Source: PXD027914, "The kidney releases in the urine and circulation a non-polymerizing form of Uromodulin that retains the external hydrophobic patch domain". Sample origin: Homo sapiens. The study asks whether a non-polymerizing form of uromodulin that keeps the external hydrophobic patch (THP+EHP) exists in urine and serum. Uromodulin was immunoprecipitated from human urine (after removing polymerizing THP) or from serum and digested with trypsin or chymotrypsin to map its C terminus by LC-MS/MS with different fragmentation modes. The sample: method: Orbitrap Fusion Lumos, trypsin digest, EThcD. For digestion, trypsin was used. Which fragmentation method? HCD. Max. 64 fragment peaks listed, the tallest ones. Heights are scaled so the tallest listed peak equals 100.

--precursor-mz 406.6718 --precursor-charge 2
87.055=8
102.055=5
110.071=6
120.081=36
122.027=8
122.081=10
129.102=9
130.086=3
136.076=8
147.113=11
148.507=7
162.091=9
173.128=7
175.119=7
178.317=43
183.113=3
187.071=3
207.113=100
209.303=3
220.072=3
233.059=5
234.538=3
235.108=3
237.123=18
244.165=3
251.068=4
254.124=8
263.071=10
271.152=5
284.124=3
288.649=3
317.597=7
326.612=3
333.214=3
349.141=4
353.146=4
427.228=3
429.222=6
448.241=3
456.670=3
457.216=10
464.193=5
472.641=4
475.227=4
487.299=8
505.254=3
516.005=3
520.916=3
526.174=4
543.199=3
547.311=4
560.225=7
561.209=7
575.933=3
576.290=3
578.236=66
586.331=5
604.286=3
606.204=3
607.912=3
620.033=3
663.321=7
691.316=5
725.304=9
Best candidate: SFGGQ[Deamidated]C[Carbamidomethyl]R (90%)
PTMs: deamidation on Q5 and carbamidomethylation on C6 | Monoisotopic mass: 811.3283 Da | Precursor error: +0.9 ppm | Bonds covered: 4 of 6 | Protein match: Complement component C7 (C7, P10643) | Location: 160-166 | Organism: Homo sapiens
Identified fragments:
120.081: imm F
175.119: y(1)
187.071: int. GQ[Deamidated]
207.113: a(2)
235.108: b(2)
464.193: y(3)
561.209: y(5)-NH3
578.236: y(5)
725.304: y(6)